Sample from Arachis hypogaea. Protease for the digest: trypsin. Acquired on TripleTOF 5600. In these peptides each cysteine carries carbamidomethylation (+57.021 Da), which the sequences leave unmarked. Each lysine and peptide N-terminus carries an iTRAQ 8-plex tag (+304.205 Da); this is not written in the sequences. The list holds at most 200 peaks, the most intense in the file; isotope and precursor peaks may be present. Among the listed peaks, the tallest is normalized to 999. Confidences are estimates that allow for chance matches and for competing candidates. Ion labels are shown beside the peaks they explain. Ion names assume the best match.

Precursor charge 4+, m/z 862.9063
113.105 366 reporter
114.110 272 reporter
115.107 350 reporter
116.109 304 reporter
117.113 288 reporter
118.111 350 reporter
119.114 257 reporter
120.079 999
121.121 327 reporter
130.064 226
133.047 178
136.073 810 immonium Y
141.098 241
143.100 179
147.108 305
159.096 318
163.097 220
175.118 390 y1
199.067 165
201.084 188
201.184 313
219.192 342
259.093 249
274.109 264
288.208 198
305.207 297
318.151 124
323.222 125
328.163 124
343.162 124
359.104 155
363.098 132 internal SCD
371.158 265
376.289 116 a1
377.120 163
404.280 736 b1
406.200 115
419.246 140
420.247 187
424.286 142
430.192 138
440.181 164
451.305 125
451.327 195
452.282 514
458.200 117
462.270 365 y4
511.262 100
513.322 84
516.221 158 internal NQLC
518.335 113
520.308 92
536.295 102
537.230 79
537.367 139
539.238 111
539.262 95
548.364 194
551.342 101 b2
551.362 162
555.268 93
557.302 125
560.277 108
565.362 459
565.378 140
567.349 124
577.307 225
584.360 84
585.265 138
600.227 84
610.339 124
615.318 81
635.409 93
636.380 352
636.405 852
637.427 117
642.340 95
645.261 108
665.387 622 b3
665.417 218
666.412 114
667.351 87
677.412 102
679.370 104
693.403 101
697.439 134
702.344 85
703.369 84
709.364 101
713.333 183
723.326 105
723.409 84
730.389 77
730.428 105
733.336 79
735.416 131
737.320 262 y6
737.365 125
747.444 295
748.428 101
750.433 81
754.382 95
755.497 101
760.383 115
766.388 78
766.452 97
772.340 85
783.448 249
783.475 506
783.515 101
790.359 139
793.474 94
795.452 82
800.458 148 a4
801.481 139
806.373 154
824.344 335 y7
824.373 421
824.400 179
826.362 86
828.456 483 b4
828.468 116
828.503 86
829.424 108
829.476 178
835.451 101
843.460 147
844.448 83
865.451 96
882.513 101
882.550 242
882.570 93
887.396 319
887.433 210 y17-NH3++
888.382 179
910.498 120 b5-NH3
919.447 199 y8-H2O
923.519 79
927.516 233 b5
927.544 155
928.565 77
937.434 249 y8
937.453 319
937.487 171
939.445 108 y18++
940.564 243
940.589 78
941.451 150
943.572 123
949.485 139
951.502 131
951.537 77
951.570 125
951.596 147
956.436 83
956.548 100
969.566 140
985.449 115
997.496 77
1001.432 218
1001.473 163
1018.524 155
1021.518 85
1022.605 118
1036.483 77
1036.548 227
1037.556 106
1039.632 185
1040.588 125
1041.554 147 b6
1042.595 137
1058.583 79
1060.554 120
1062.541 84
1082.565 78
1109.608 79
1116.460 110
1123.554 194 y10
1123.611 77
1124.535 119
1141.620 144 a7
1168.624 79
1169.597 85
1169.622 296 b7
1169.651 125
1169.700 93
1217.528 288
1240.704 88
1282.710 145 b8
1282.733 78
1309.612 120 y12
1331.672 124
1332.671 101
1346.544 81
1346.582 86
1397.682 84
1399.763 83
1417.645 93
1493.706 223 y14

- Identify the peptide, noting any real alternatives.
  VFNYVNQLCESLPSPSGESVISCDSLSR 0.99

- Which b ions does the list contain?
  b1, b2, b3, b4, b5, b6, b7 and b8.

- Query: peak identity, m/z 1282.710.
  m/z 1282.710 is labelled b8, which refers to the first 8 residues (VFNYVNQL), charge 1+.

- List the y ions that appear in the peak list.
  y1, y4, y6, y7, y8, y10, y12, y14 and y18.

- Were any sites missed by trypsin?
  Count: 0.